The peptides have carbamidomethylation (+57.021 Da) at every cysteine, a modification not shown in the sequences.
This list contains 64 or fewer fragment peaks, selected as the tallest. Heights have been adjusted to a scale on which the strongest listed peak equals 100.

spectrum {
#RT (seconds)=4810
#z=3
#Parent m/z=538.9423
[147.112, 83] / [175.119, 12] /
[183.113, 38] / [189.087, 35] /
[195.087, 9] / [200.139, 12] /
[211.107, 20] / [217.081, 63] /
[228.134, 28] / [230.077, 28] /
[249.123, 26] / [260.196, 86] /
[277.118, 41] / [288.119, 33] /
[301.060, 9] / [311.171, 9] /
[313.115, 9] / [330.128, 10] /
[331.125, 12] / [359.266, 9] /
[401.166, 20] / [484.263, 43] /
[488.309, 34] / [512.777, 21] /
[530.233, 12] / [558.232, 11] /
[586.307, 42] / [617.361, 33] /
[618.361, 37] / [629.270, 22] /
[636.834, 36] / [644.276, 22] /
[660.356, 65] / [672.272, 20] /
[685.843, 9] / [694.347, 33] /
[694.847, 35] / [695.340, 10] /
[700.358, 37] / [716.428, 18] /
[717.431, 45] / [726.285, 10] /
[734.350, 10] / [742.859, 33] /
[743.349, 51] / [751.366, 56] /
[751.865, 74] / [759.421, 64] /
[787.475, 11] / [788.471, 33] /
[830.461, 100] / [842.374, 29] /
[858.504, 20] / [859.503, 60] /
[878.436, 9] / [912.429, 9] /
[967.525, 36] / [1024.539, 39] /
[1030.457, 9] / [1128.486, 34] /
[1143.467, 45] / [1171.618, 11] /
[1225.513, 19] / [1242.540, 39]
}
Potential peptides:
* INDTFGHAVGDEVIK | 0.99
Modified residues: none
Error: +0.1 ppm
Protein: diguanylate cyclase (B9G79_00860, A0A1Z3N416)
Protein's organism: Bdellovibrio bacteriovorus
What each peak is: y1 = 147.112 | int(DT-CO) = 189.087 | int(GH) = 195.087 | a2 = 200.139 | b2-NH3 = 211.107 | int(DT) = 217.081 | b2 = 228.134 | int(ND) = 230.077 | int(TF) = 249.123 | y2 = 260.196 | int(NDT-H2O) = 313.115 | int(NDT) = 331.125 | y3 = 359.266 | int(VGDE) = 401.166 | y9²⁺ = 484.263 | y4 = 488.309 | y10²⁺ = 512.777 | y11²⁺ = 586.307 | y12²⁺ = 636.834 | y6 = 660.356 | y13²⁺ = 694.347 | y13²⁺ isotope = 694.847 | y14-NH3²⁺ = 742.859 | y14²⁺ = 751.366 | y14²⁺ isotope = 751.865 | y7 = 759.421 | y8 = 830.461 | y9 = 967.525 | y10 = 1024.539 | y11 = 1171.618

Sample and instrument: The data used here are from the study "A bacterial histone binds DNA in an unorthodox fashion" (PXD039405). Conditions of this sample: organism: Bdellovibrio bacteriovorus; material: cells; extract: whole cell extract; method: Q Exactive, HCD, 120 min gradient. Digestion: trypsin. Fragmented using HCD.